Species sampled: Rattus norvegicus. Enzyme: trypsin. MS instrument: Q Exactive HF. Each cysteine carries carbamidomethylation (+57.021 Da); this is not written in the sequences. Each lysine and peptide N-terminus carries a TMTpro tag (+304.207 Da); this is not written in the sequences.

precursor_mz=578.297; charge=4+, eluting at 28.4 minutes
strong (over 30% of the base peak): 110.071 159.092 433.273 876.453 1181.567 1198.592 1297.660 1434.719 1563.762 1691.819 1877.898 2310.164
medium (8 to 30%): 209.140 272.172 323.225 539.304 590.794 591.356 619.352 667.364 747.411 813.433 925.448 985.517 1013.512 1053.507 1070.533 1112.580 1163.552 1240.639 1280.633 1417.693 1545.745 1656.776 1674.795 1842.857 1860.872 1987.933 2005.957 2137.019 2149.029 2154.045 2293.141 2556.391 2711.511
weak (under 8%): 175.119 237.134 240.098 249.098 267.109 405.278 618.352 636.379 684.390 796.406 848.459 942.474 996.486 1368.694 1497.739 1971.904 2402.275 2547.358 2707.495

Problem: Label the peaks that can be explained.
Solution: y1 at 175.119; y2 at 272.172; y5 at 684.390; y6 at 813.433; y7 at 942.474; y8 at 1070.533; y9 at 1198.592; y10 at 1297.660; y11 at 1434.719; y12 at 1563.762; y13 at 1691.819; y14 at 1877.898; b1 at 433.273; b2 at 619.352; b3 at 747.411; b4 at 876.453; b5 at 1013.512; b6 at 1112.580; b7 at 1240.639; b8 at 1368.694; b9 at 1497.739; y4-NH3 at 539.304; y5-NH3 at 667.364; y6-NH3 at 796.406; y7-NH3 at 925.448; y8-NH3 at 1053.507; y9-NH3 at 1181.567; y9-H2O++ at 590.794; y10-NH3 at 1280.633; y11-NH3 at 1417.693; y12-H2O at 1545.745; y13-NH3 at 1674.795; y14-NH3 at 1860.872; b5-NH3 at 996.486; a1 at 405.278; a2 at 591.356; a4 at 848.459; a5 at 985.517; p at 2310.164; int HV-CO at 209.140; int HV at 237.134; int EH-H2O at 249.098; int EH at 267.109; H immonium at 110.071; W immonium at 159.092

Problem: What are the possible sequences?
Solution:
  QWQEHVQQEEQQRPR - near certain

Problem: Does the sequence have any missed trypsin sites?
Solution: No.

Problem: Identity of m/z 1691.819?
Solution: m/z 1691.819 = y13; the last 13 residues (QEHVQQEEQQRPR), charge 1+.

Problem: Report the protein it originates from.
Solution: Intersectin-1 (Itsn1, Q9WVE9), residues 658 to 672.

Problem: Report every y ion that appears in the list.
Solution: y1, y2, y5, y6, y7, y8, y9, y10, y11, y12, y13 and y14.